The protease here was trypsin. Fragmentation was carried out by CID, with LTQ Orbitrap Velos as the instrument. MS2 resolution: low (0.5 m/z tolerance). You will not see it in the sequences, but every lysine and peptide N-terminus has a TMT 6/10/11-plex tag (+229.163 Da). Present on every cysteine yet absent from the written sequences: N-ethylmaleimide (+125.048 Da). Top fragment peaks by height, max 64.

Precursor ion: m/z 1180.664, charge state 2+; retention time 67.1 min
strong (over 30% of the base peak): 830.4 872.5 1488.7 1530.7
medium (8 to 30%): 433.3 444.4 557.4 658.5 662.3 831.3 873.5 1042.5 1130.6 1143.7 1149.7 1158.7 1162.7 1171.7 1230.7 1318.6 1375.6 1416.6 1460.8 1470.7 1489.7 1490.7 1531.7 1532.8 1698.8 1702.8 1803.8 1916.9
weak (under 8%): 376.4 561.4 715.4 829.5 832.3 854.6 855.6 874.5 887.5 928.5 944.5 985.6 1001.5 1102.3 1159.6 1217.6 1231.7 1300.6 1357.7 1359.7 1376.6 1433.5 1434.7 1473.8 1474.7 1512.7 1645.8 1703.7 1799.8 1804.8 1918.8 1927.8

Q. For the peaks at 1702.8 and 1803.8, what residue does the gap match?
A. The residue mass of threonine (T) is 101.0, which matches the gap of 101.0.

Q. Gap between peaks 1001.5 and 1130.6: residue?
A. The step is 129.1; glutamate (E) has residue mass 129.0 and matches it.

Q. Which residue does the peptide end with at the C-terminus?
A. The residue is lysine (K).

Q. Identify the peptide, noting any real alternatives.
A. TLLTGDGGGESTGLPLTQGK
Match confidence: 99%
Alternatives: none close

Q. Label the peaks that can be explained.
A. 433.3 y2, 557.4 b3, 561.4 y3, 658.5 b4, 662.3 y4, 715.4 b5, 830.4 b6, 831.3 b6 13C, 854.6 y6-H2O, 855.6 y6-H2O 13C, 872.5 y6, 873.5 y6 13C, 887.5 b7, 944.5 b8, 985.6 y7, 1001.5 b9, 1042.5 y8, 1130.6 b10, 1143.7 y9, 1171.7 precursor-H2O(2+), 1217.6 b11, 1230.7 y10, 1231.7 y10 13C, 1300.6 b12-H2O, 1318.6 b12, 1357.7 b13-H2O, 1359.7 y11, 1375.6 b13, 1376.6 b13 13C, 1416.6 y12, 1460.8 a14, 1470.7 b14-H2O, 1473.8 y13, 1474.7 y13 13C, 1488.7 b14, 1489.7 b14 13C, 1512.7 y14-H2O, 1530.7 y14, 1531.7 y14 13C, 1645.8 y15, 1698.8 b16, 1702.8 y16, 1703.7 y16 13C, 1799.8 b17, 1803.8 y17, 1804.8 y17 13C, 1916.9 y18, 1927.8 b18

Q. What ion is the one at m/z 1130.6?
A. m/z 1130.6 represents b10, namely the first 10 residues (TLLTGDGGGE), charge 1+.

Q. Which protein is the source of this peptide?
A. Myosin phosphatase Rho-interacting protein (Mprip, P97434), residues 877 to 896.

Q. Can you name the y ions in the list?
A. y2, y3, y4, y6, y7, y8, y9, y10, y11, y12, y13, y14, y15, y16, y17 and y18.

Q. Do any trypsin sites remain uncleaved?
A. Missed sites: 0.